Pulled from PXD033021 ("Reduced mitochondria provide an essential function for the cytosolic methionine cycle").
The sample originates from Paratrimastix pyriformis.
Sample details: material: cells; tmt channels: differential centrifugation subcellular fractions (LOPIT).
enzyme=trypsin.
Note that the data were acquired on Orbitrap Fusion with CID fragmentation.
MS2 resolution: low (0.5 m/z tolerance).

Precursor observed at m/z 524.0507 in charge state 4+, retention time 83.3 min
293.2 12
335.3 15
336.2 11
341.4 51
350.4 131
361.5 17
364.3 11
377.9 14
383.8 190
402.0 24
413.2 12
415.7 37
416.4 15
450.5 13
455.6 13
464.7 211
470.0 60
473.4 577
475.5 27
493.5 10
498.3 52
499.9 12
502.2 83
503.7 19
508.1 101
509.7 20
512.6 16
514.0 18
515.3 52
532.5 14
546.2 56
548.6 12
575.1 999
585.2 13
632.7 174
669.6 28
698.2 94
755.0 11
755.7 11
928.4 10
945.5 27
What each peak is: y2 +VK[TMT6plex] 475.5 | y4 +PP 669.6 | y8++ 575.1 | y8+++ 383.8 | y9++ +D 632.7 | y10++ +M 698.2 | b2 +[TMT6plex]-MH 498.3 | b4++ +SN 350.4 | b5++ +M 415.7 | b6 +D 945.5 | b6++ 473.4 | b11+++ 508.1 | b11-H2O+++ 502.2
What it could be: {"[TMT6plex]-MHSNMDPLLRPPVK[TMT6plex]": "99%"}
Mods: a TMT 6/10/11-plex tag on the N-terminus and a TMT 6/10/11-plex tag on K14
Precursor error: +2.2 ppm
Share of listed intensity explained: 77%
Backbone bonds with an ion: 7 of 13
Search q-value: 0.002
Source protein: Phosphoglucomutase (PAPYR_2084, A0ABQ8UQT0)
Position in protein: 226-239
Taxon: Paratrimastix pyriformis
Observed mass: 2092.174 Da
Order not fixed by the main ion series: M1-H2, S3-N4, P7-R10, V13-K14